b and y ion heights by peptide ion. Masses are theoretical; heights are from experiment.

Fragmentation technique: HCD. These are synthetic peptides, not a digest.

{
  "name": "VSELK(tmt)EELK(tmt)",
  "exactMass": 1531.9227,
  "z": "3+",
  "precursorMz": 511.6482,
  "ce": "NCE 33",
  "peaks": [[187.108, 18, "b2"], [316.150, 11, "b3"], [376.276, 73, "y1"], [489.360, 100, "y2"], [552.855, 99, "y5^2"], [609.397, 55, "y6^2"], [618.402, 39, "y3"], [673.918, 54, "y7^2"], [717.434, 70, "y8^2"], [747.445, 41, "y4"], [786.492, 4, "b5"]]
}

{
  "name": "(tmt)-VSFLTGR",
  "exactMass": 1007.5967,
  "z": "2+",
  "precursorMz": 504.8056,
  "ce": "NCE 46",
  "peaks": [[175.119, 100, "y1"], [232.140, 27, "y2"], [329.239, 49, "b1"], [333.188, 16, "y3"], [416.271, 95, "b2"], [446.272, 20, "y4"], [563.339, 86, "b3"], [676.423, 21, "b4"], [680.373, 29, "y6"], [777.471, 12, "b5"]]
}

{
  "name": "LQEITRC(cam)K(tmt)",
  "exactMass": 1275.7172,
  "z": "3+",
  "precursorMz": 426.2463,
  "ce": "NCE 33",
  "peaks": [[242.150, 9, "b2"], [346.707, 3, "y3^2"], [371.193, 1, "b3"], [376.276, 8, "y1"], [397.231, 13, "y4^2"], [453.773, 24, "y5^2"], [518.295, 100, "y6^2"], [536.306, 7, "y2"], [582.324, 58, "y7^2"]]
}

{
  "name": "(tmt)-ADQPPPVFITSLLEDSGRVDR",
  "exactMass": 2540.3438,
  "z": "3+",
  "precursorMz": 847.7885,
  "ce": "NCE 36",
  "peaks": [[175.119, 61, "y1"], [195.111, 2, "y3^2"], [290.146, 2, "y2"], [301.207, 12, "b1"], [301.672, 2, "y5^2"], [345.188, 73, "y6^2"], [389.214, 5, "y3"], [402.702, 10, "y7^2"], [416.234, 83, "b2"], [523.765, 2, "y9^2"], [544.293, 100, "b3"], [580.307, 2, "y10^2"], [623.823, 5, "y11^2"], [641.346, 22, "b4"], [674.347, 7, "y12^2"], [689.369, 12, "y6"], [730.889, 2, "y13^2"], [738.398, 2, "b5"], [804.396, 10, "y7"], [902.484, 7, "y16^2"], [933.438, 5, "y8"], [934.520, 37, "b7"], [951.010, 20, "y17^2"], [999.536, 27, "y18^2"], [1046.522, 10, "y9"], [1063.566, 7, "y19^2"], [1081.588, 24, "b8"], [1121.079, 5, "y20^2"], [1184.123, 15, "b20^2"], [1246.639, 2, "y11"], [1347.686, 5, "y12"]]
}

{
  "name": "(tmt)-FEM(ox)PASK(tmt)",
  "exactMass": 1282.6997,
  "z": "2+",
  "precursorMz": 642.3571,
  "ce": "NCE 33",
  "peaks": [[316.202, 4, "y4^2"], [376.276, 34, "y1"], [377.239, 67, "b1"], [389.720, 2, "y5^2"], [463.308, 27, "y2"], [506.281, 99, "b2"], [534.345, 7, "y3"], [631.398, 100, "y4"], [653.317, 25, "b3"], [778.433, 8, "y5"], [821.406, 2, "b5"], [907.476, 6, "y6"]]
}